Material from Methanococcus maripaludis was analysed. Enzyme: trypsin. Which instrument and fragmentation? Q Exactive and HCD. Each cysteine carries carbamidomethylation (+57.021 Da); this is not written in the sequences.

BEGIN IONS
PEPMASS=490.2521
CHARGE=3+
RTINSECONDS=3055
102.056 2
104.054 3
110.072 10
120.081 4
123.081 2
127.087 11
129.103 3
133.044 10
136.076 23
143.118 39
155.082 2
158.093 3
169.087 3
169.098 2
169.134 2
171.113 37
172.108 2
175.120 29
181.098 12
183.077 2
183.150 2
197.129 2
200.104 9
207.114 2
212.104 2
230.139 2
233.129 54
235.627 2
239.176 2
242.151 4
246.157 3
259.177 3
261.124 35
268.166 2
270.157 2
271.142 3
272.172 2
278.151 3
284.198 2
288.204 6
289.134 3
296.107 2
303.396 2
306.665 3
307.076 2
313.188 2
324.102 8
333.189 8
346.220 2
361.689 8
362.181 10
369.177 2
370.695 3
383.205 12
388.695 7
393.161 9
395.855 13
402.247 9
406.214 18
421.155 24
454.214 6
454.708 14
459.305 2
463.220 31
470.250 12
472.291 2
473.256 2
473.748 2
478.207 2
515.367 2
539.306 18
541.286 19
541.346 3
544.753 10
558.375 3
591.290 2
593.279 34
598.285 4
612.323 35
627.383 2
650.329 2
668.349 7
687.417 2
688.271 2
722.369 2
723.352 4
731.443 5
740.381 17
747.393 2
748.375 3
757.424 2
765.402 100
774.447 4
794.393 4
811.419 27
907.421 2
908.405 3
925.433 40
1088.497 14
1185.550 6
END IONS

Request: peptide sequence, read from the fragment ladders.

Precursor m/z = 490.2521, charge = 3+, neutral mass = 1467.734 Da.

y ladder, starting at 19.018 for water plus a proton, read from the C-terminus:
y1 175.120: +156.102 = R
y2 288.204: +113.084 = L/I
y3 402.247: +114.043 = N
y4 539.306: +137.059 = H
y5 668.349: +129.043 = E
y6 765.402: +97.053 = P
y7 925.433: +160.031 = C(+57.02)
y8 1088.497: +163.064 = Y
y9 1185.550: +97.053 = P
What is left from the last y ion to MH+: 283.19 = a gap, not read here

Series: b; read from: N-terminus; start: a proton (1.007):
b2 171.113: +170.106 = a gap that may be A + V, or G + L/I (this step gives no order)
b3 284.198: +113.085 = L/I

Putting the steps together: (170.106 Da)LPYCPEHNLR. This is not a full sequence. Leu and Ile weigh the same, so both are written L.

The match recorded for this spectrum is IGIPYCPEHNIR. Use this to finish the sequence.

170.106 Da is IG, whose residues add up to 170.106.
Calculated mass 1467.729 Da; observed 1467.734 Da.

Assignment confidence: 99%
Peak annotations:
175.12	y(1) +R
288.20	y(2) +I
402.25	y(3) +N
539.31	y(4) +H
270.16	y(4)²⁺
668.35	y(5) +E
765.40	y(6) +P
383.21	y(6)²⁺
925.43	y(7) +C
463.22	y(7)²⁺
1088.50	y(8) +Y
544.75	y(8)²⁺
1185.55	y(9) +P
593.28	y(9)²⁺
395.86	y(9)³⁺
171.11	b(2) +IG
284.20	b(3) +I
158.09	y(1)-NH3
747.39	y(6)-H2O
748.38	y(6)-NH3
907.42	y(7)-H2O
908.41	y(7)-NH3
454.21	y(7)-H2O²⁺
454.71	y(7)-NH3²⁺
143.12	a(2)
233.13	int. PY-CO
261.12	int. PY
268.17	int. GIP
296.11	int. YC-CO
324.10	int. YC
421.16	int. PYC
478.21	int. PEHN
591.29	int. PEHNI
102.06	imm. E
110.07	imm. H
133.04	imm. C(cam)
136.08	imm. Y